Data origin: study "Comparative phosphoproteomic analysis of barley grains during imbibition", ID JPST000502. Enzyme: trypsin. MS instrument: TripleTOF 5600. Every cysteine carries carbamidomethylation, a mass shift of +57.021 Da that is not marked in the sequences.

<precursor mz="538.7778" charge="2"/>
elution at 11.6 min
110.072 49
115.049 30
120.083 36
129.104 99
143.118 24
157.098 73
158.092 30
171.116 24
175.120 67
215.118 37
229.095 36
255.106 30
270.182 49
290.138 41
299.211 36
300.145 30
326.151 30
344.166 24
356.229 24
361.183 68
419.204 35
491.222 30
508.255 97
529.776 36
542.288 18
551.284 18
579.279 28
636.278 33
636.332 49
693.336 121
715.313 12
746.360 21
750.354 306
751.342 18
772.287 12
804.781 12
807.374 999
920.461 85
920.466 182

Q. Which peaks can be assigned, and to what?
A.
- y1, 175.120
- y3, 361.183
- y4, 508.255
- y7, 693.336
- y8, 750.354
- y9, 807.374
- y10, 920.461
- b2, 157.098
- b3, 270.182
- y1-NH3, 158.092
- y4-NH3, 491.222
- a2, 129.104
- parent-H2O^2+, 529.776
- int. GG, 115.049
- int. GGGG, 229.095
- Imm-F, 120.083

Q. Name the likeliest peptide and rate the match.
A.
- GVLGGGGAFADR [99%]

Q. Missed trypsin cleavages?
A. Zero.

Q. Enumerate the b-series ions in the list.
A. b2 and b3.